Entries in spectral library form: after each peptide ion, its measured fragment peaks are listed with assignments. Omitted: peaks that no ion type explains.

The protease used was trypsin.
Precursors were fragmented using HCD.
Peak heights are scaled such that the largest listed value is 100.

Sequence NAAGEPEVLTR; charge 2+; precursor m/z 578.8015
115.09 3 internal AA-CO
129.07 3 internal AG
143.08 4 internal AA
158.09 49 a2
159.08 2 internal GE-CO
169.06 4 b2-NH3
175.12 15 y1
186.09 47 b2
187.07 6 internal GE
200.10 2 internal AAG
227.10 6 internal EP
239.12 4 b3-H2O
240.10 9 b3-NH3
257.13 16 b3
258.11 3 internal AGE
259.14 3 y2-NH3
276.17 3 y2
297.12 3 b4-NH3
314.15 4 b4
326.17 5 internal PEV
357.71 13 y6²⁺
389.25 6 y3
443.19 2 b5
488.32 10 y4
617.36 5 y5
697.39 4 y6-NH3
714.42 100 y6
843.46 7 y7
900.48 54 y8
971.52 50 y9
1042.55 3 y10
Probability correct: 99%

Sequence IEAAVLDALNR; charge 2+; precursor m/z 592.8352
143.08 5 internal AA
143.12 9 internal AV-CO
157.13 4 internal AL-CO
159.08 8 internal DA-CO
171.11 4 internal AV
175.12 30 y1
185.13 4 internal AL
185.16 13 internal VL-CO
187.07 9 internal DA
201.09 6 internal EA
213.16 9 internal VL
215.14 79 a2
228.14 5 internal LN
242.15 10 internal AAV
243.13 83 b2
272.13 15 internal EAA
289.16 4 y2
300.16 5 internal LDA
314.17 42 b3
357.22 4 a4
371.19 9 internal EAAV
385.21 15 b4
402.25 6 y3
473.28 63 y4
588.31 37 y5
701.40 70 y6
800.47 47 y7
871.50 38 y8
942.54 100 y9
1053.57 7 y10-H2O
1054.58 7 y10-H2O iso1
1071.58 25 y10
Probability correct: 99%

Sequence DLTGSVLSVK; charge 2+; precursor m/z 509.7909
129.10 9 y1-H2O
130.09 6 y1-NH3
131.08 2 internal TG-CO
147.11 12 y1
159.08 4 internal TG
159.11 2 internal SV-CO
185.17 2 internal VL-CO
187.11 2 internal SV
187.14 2 internal LT-CO
201.12 100 a2
213.16 2 internal VL
215.14 2 internal LT
226.12 2 internal GSV-H2O
228.10 3 internal TGS-H2O
229.12 15 b2
244.13 2 internal GSV
246.11 2 internal TGS
246.18 4 y2
282.18 2 internal SVL-H2O
300.19 2 internal SVL
330.17 2 b3
333.21 13 y3
345.18 3 internal TGSV
357.21 2 internal GSVL
446.30 7 y4
500.79 3 precursor-H2O²⁺
545.37 2 y5
632.40 7 y6
689.42 18 y7
772.46 2 y8-H2O
790.47 28 y8
Probability correct: 99%

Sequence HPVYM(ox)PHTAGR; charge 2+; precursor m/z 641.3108
110.07 100 imm. H
136.08 5 imm. Y
169.13 30 internal PV-CO
175.12 14 y1
197.13 18 internal PV
207.12 3 a2
232.14 3 y2
235.12 61 b2
271.15 2 y5²⁺
303.18 4 y3
316.18 47 b3-H2O
319.67 5 y6²⁺
334.19 6 b3
360.19 11 internal PVY
387.20 4 y4-NH3
404.23 7 y4
442.73 4 y8-CH4SO²⁺
469.26 4 a4
474.72 6 y8²⁺
492.26 3 y9-CH4SO²⁺
497.25 3 b4
507.23 7 internal PVYM(ox)
524.26 6 y9²⁺
540.78 21 y10-CH4SO²⁺
572.78 22 y10²⁺
609.31 9 precursor-CH4SO²⁺
621.31 5 y6-NH3
632.31 31 precursor-H2O²⁺
638.34 51 y6
721.38 16 y7-CH4SO
785.38 6 y7
884.44 52 y8-CH4SO
948.44 18 y8
983.51 29 y9-CH4SO
1047.51 11 y9
1080.56 46 y10-CH4SO
1144.56 14 y10
Probability correct: 99%